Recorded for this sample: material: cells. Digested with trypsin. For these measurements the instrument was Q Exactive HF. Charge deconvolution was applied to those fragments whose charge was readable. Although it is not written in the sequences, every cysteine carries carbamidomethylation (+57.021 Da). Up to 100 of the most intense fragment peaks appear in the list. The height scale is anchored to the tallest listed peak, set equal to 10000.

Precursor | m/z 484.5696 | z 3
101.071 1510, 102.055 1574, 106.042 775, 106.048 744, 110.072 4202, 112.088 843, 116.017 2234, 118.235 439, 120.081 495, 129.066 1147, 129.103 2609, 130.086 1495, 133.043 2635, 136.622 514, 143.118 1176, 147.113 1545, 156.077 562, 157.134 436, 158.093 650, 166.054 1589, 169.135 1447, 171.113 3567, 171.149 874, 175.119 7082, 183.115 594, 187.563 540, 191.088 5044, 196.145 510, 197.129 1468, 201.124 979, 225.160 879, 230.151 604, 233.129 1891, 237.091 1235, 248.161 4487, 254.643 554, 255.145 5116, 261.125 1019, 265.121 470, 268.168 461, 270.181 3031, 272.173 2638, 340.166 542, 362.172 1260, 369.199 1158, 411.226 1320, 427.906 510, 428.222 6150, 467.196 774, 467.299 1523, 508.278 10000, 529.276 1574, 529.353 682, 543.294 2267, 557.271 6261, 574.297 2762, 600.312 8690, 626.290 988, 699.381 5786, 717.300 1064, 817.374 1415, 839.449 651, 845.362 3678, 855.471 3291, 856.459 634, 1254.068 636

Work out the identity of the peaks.
ion	m/z
y1 +K	147.113
y2 +T	248.161
y3 +Y	411.226
y4 +P	508.278
y4(2+)	254.643
b4	428.222
b5 +E	557.271
b6 +C	717.300
b7 +Q	845.362
y1-18	129.103
y1-17	130.086
y2-18	230.151
b2-17(2+)	120.081
a5	529.276
internal PYT	362.172
Imm-Q	101.071
Imm-E	102.055
Imm-R-17	112.088
Imm-C(cam)	133.043

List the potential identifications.
RVGDECQVPYTK 99%

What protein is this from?
PRC-barrel domain protein (SRIMR7_11620, A0ABY3YY85), residues 64 to 75.

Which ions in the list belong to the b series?
b4, b5, b6 and b7.

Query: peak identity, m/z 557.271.
Assignment for m/z 557.271: b5, i.e. the first 5 residues (RVGDE), charge 1+.